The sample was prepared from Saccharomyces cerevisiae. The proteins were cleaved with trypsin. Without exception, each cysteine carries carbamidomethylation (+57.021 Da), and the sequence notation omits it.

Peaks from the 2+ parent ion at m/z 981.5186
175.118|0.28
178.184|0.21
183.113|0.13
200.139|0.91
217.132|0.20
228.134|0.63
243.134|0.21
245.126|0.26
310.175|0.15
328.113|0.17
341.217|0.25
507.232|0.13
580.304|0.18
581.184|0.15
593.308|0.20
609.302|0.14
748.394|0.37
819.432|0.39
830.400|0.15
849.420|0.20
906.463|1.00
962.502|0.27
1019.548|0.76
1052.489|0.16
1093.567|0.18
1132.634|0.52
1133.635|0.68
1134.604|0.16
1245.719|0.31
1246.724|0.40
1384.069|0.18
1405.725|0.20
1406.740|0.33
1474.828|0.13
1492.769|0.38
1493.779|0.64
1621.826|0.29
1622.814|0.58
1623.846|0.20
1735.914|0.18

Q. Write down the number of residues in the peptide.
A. The peptide is 18 residues long.

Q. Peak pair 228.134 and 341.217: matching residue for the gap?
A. Difference 113.083, in line with leucine or isoleucine (L/I) (residue mass 113.084).

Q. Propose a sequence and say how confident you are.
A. NILESCLLLSASTLGNTR, 0.99

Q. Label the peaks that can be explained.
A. 175.12 -> y1, 748.39 -> y7, 819.43 -> y8, 906.46 -> y9, 1019.55 -> y10, 1132.63 -> y11, 1245.72 -> y12, 1405.73 -> y13, 1492.77 -> y14, 1621.83 -> y15, 228.13 -> b2, 341.22 -> b3, 830.40 -> b7, 200.14 -> a2, 243.13 -> internal-LE, 1133.64 -> y11 iso1, 1246.72 -> y12 iso1, 1406.74 -> y13 iso1, 1493.78 -> y14 iso1